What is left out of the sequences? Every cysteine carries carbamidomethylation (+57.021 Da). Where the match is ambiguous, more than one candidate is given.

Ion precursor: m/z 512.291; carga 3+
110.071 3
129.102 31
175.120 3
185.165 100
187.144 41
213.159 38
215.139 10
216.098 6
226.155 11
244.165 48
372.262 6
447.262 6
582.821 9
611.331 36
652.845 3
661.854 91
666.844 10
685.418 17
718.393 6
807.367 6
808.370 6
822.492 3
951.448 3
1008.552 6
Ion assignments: 110.071 -> immonium H; 129.102 -> y1-H2O; 185.165 -> a2; 187.144 -> internal LT-CO; 213.159 -> b2; 215.139 -> internal LT; 216.098 -> internal TGG; 226.155 -> y2-H2O; 244.165 -> y2; 372.262 -> y3; 447.262 -> y8 2+; 582.821 -> y11 2+; 611.331 -> y12 2+; 652.845 -> y13-H2O 2+; 661.854 -> y13 2+; 685.418 -> y6; 718.393 -> y14 2+; 1008.552 -> y9
Best hit: VLTGGVDAHALEKPK, 99%
Modifications: none
Protein match: Transcription termination factor Rho (rho, Q88CG7)
Protein's organism: Pseudomonas putida
Neutral mass: 1533.851 Da

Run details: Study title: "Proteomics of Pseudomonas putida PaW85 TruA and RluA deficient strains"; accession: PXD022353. The material is from Pseudomonas putida KT2440. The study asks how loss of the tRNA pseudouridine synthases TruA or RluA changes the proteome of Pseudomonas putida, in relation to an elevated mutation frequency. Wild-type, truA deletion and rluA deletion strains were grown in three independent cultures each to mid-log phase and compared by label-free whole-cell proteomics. Sample details: strain: PaW85 (KT2440 isogenic); material: whole cells; genotype: wild type; medium: M9 glucose + casamino acids; time: mid-log phase. The digestion used trypsin. Instrument | LTQ Orbitrap XL.